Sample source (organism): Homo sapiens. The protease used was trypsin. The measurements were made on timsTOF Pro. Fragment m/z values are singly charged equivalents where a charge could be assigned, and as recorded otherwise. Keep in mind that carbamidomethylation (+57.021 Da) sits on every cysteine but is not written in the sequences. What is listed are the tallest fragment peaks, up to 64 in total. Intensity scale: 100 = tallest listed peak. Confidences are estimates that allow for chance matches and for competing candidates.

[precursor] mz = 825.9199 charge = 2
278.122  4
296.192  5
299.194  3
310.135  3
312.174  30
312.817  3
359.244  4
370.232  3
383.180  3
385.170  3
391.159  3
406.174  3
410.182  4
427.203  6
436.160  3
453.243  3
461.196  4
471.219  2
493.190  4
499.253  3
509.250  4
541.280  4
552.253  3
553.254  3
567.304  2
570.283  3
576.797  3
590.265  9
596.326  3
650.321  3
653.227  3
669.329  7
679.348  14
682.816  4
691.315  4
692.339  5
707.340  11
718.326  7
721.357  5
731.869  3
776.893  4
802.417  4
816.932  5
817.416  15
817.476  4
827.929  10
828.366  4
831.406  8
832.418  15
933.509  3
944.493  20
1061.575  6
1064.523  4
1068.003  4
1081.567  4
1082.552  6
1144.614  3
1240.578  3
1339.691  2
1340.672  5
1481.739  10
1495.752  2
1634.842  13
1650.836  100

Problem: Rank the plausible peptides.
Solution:
* VAVNDAHLLQYN(+0.98)HR (firm, 99%)

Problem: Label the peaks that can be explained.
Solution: {"312.174": "y2 +HR", "427.203": "y3 +N(+0.98)", "590.265": "y4 +Y", "718.326": "y5 +Q", "831.406": "y6 +L", "944.493": "y7 +L", "1081.567": "y8 +H", "541.280": "y8^2+", "576.797": "y9^2+ +A", "499.253": "b5", "570.283": "b6 +A", "707.340": "b7 +H", "933.509": "b9 +LL", "1061.575": "b10 +Q", "410.182": "y3-NH3", "1064.523": "y8-NH3", "682.816": "y11-NH3^2+", "731.869": "y12-H2O^2+", "553.254": "b6-NH3", "802.417": "b8-H2O", "679.348": "a7", "817.416": "p-NH3^2+", "1650.836": "p"}

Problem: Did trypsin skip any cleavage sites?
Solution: None present.

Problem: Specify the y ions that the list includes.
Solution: y2, y3, y4, y5, y6, y7, y8 and y9.